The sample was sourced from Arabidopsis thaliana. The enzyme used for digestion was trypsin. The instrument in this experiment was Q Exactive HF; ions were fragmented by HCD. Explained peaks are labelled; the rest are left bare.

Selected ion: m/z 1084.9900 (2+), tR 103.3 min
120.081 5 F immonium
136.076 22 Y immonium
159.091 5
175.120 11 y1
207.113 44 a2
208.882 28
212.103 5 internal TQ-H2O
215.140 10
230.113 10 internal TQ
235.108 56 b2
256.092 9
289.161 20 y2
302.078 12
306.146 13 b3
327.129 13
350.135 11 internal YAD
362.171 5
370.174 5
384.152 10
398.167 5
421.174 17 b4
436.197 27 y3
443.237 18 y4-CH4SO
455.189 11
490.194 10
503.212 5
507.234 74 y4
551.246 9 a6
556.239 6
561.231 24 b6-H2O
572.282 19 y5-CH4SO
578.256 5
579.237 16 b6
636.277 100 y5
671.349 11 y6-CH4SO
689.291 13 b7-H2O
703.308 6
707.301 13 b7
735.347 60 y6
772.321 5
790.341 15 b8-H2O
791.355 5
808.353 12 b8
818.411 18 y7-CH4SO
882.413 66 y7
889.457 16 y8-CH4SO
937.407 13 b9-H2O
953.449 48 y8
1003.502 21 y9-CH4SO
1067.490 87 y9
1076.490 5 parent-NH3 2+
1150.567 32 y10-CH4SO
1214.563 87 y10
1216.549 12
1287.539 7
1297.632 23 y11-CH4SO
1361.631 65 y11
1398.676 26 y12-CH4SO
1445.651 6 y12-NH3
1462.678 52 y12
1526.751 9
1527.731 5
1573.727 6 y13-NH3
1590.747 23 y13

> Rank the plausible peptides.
{"AYADGTQTFFNAFVEAM[Oxidation]NR": "99%"}

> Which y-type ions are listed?
y1, y2, y3, y4, y5, y6, y7, y8, y9, y10, y11, y12 and y13.

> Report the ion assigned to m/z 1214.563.
The annotation at m/z 1214.563 is y10, which stands for the last 10 residues (FNAFVEAMNR), charge 1+.

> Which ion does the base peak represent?
m/z: 636.277 | Ion: y5 | Description: the last 5 residues (EAMNR), charge 1+